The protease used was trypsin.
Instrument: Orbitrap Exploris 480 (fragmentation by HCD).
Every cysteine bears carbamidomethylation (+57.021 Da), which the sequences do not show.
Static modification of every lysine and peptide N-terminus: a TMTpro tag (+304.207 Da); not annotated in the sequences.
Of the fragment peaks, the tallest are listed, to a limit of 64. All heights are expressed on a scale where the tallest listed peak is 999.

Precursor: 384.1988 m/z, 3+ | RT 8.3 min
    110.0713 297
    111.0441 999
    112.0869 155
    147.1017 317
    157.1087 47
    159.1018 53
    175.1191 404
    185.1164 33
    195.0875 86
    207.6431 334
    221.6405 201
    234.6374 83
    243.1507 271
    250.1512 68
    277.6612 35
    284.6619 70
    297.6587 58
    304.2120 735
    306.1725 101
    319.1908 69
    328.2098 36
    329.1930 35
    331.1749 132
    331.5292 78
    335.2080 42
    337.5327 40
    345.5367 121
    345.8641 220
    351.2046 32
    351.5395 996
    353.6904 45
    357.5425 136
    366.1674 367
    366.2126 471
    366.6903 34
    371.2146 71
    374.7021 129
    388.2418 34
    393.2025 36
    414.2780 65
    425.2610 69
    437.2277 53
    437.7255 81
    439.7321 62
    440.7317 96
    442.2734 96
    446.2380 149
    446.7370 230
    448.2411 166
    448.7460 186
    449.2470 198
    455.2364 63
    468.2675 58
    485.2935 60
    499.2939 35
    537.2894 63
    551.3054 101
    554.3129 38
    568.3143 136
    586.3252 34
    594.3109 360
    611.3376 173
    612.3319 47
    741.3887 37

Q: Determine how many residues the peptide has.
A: 7 residues.

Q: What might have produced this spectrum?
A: HGS[Phospho]PGRR
Conf.: 0.99

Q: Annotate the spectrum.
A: prec-H3PO4^3+ 351.5395 | y1 175.1191 | H immonium 110.0713 | y4^2+ 243.1507 | b1^2+ 221.6405 | y6-H3PO4 611.3376 | R-NH3 immonium 112.0869 | b3-H3PO4 568.3143 | y6-H3PO4^2+ 306.1725 | b1 442.2734 | y4-NH3^2+ 234.6374 | y3-NH3 371.2146 | b3-H3PO4^2+ 284.6619 | b2^2+ 250.1512 | a1 414.2780 | y4 485.2935 | y4-NH3 468.2675 | y1-H2O 157.1087 | y5-H3PO4 554.3129 | b2 499.2939 | y5-H3PO4^2+ 277.6612 | y3 388.2418